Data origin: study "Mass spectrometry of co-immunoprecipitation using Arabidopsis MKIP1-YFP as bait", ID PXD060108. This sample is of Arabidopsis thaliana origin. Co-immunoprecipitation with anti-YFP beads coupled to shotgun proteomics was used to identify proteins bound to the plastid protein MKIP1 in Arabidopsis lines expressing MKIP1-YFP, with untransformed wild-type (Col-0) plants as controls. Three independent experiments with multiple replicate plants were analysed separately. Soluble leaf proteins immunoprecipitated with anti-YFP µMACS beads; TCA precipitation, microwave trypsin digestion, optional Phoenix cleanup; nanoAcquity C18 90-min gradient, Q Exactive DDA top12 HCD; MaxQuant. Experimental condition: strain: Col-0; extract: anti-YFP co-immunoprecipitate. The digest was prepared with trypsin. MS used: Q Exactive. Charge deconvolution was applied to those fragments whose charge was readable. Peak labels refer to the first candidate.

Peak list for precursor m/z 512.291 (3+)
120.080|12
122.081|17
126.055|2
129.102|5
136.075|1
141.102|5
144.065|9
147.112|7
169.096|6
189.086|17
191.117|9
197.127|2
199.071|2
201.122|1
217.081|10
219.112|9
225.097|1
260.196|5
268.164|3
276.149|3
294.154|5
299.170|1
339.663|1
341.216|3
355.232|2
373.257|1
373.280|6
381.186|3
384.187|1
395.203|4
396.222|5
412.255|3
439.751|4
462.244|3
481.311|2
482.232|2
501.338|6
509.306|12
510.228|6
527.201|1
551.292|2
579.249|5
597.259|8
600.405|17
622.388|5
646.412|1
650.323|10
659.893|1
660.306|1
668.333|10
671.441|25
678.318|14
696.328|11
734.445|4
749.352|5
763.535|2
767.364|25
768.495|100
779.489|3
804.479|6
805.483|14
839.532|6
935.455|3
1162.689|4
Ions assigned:
m/z 147.11: y(1)
m/z 260.20: y(2)
m/z 373.28: y(3)
m/z 501.34: y(4)
m/z 600.41: y(5)
m/z 671.44: y(6)
m/z 768.50: y(7)
m/z 839.53: y(8)
m/z 1162.69: y(11)
m/z 659.89: y(13)++
m/z 217.08: b(2)
m/z 510.23: b(5)
m/z 597.26: b(6)
m/z 696.33: b(7)
m/z 767.36: b(8)
m/z 384.19: b(8)++
m/z 935.46: b(10)
m/z 129.10: y(1)-H2O
m/z 199.07: b(2)-H2O
m/z 579.25: b(6)-H2O
m/z 678.32: b(7)-H2O
m/z 339.66: b(7)-H2O++
m/z 749.35: b(8)-H2O
m/z 189.09: a(2)
m/z 482.23: a(5)
m/z 668.33: a(7)
m/z 141.10: int. AP-CO
m/z 169.10: int. AP
m/z 225.10: int. HS
m/z 268.16: int. VAP
m/z 294.15: int. GVH
m/z 299.17: int. AVQ
m/z 341.22: int. VQL
m/z 355.23: int. QLL
m/z 381.19: int. GVHS
m/z 395.20: int. TGVH
m/z 396.22: int. PAVQ
m/z 412.26: int. AVQL
m/z 509.31: int. PAVQL
m/z 622.39: int. PAVQLL
Top candidate: DTGVHSVAPAVQLLK
How sure: very strong, 99%
Molecular formula: C68H115N19O21
Calculated mass: 1533.8515 Da
Matched intensity: 75%
Backbone bonds with an ion: 12 of 14
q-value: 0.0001
Stretches of unproven order: D1-T2, G3-V4